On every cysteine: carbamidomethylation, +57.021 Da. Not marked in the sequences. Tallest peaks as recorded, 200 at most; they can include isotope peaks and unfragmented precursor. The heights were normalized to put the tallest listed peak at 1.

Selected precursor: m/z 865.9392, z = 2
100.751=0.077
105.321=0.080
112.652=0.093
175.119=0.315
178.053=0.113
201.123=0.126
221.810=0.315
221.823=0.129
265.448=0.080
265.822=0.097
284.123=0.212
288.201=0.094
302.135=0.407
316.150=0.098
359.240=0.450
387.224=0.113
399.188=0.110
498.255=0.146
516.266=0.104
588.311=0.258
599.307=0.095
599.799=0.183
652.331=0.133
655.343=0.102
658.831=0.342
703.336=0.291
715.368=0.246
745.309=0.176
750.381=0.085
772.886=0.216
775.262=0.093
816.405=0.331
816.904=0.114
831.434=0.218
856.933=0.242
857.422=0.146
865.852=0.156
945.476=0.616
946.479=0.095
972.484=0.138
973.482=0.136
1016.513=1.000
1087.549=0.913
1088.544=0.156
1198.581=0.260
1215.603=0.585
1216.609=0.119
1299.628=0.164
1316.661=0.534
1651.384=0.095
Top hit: TGSAELRAEITGPDGTR 0.90
Explained intensity: 29%
Cleavages seen: 5 of 16
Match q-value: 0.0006
Source protein: Tripartite motif-containing protein 3 (TRIM3, O75382)
Protein positions: 357-373
Residues whose order the peaks leave open: T1-R7, T11-T16
Fragment matches: y1 at 175.119, y7 at 703.336, y8 at 816.405, y9 at 945.476, y10 at 1016.513, b7 at 715.368, prec-H2O 2+ at 856.933, prec-NH3 2+ at 857.422, y9 isotope at 946.479

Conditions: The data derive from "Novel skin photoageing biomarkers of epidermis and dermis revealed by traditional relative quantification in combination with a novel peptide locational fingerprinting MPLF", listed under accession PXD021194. The analysed material came from Homo sapiens. Protease for the digest: trypsin. The mass spectrometer used for acquisition was Q Exactive.